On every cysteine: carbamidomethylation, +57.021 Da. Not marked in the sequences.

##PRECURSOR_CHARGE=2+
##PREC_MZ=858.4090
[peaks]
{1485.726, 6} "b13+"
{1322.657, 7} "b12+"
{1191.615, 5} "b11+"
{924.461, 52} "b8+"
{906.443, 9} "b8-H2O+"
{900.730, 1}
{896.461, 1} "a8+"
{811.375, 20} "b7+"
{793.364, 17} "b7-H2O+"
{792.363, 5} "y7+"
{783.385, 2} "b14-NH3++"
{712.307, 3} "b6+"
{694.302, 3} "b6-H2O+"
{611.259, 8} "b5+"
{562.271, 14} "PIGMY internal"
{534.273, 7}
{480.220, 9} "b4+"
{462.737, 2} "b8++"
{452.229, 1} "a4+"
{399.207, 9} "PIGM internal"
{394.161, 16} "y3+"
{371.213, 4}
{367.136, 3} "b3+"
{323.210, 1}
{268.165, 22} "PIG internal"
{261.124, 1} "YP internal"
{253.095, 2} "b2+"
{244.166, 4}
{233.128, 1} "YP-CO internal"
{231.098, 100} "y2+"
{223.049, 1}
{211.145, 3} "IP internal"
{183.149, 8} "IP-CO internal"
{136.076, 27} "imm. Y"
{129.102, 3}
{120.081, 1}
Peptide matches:
1. HDNIMTVIPIGMYPD - confident, 99%
Modified residues: none | Molecular formula: C76H118N18O23S2 | Calculated mass: 1714.8059 Da | Precursor error: -1.4 ppm | Intensity explained: 94% | Bonds covered: 10 of 14 | Protein: 40-residue YVTN family beta-propeller repeat protein (NVIE_012200, A0A060HIV7) | Residues: 359-373 | Taxon: Nitrososphaera viennensis | Residues the ladder does not order: H1-D2, P9-G11, P14-D15

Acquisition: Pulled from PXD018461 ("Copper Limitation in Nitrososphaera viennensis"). The sample originates from Nitrososphaera viennensis EN76. Conditions of this sample: strain: EN76; material: cells; treatment: copper limitation (TETA chelator); time: 13 days; extract: TRIzol protein extract. Enzyme: trypsin. Acquisition instrument: Q Exactive Plus. Fragment peaks have been charge-reduced to 1+ wherever their charge could be determined.